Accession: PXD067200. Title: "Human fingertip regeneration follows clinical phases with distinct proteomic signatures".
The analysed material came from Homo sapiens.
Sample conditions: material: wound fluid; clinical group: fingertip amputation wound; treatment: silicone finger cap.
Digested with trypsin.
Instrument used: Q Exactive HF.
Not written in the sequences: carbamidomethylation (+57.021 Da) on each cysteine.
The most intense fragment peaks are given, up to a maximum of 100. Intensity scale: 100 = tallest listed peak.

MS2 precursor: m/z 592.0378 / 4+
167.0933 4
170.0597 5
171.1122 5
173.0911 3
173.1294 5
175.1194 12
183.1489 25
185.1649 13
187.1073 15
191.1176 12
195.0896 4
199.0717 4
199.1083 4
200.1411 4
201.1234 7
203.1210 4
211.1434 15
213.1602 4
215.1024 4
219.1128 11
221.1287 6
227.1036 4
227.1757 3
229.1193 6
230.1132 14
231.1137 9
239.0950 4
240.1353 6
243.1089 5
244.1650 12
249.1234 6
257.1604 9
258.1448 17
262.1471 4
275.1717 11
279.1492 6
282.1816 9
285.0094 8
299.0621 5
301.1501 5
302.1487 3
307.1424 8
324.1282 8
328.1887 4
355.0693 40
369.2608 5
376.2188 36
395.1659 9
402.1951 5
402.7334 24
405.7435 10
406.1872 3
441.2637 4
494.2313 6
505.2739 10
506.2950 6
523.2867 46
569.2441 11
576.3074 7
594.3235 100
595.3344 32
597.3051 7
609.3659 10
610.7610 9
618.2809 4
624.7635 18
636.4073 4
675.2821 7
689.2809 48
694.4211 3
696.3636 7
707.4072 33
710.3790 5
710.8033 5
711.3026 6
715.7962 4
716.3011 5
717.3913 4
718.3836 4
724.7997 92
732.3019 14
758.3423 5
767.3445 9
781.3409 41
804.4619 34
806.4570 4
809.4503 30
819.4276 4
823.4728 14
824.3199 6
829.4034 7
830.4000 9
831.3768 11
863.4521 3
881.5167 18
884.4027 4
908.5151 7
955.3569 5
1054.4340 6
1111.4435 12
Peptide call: KGDTFS(fo)CMVGHEALPLAFTQK
Estimated confidence: 0.80
Not ruled out: KGDT(fo)FSCMVGHEALPLAFTQK (0.10); none of these (0.10)
Positional isomers that this scan does not fully resolve.
Protein match: Immunoglobulin heavy constant alpha 1 (IGHA1, P01876)
Position in protein: 307-327
Protein's organism: Homo sapiens
Fragment annotation, assuming the first: 183.1489 [int. LP-CO], 191.1176 [int. AF-CO], 203.1210 [int. MV-CO], 211.1434 [int. LP], 219.1128 [int. AF], 221.1287 [int. TF-CO], 230.1132 [int. TQ], 231.1137 [int. MV], 249.1234 [int. TF], 257.1604 [y2-H2O], 258.1448 [y2-NH3], 262.1471 [y4^2], 275.1717 [y2], 282.1816 [int. ALP], 301.1501 [b3], 324.1282 [int. GHE], 376.2188 [y3], 395.1659 [int. GHEA], 402.1951 [b4], 402.7334 [y7^2], 505.2739 [y4-H2O], 523.2867 [y4], 576.3074 [y5-H2O], 594.3235 [y5], 624.7635 [b11^2], 689.2809 [b12^2], 707.4072 [y6], 715.7962 [b13-H2O^2], 716.3011 [b13-H2O^2+i], 724.7997 [b13^2], 781.3409 [b14^2], 804.4619 [y7], 824.3199 [b7], 955.3569 [b8], 1054.4340 [b9], 1111.4435 [b10]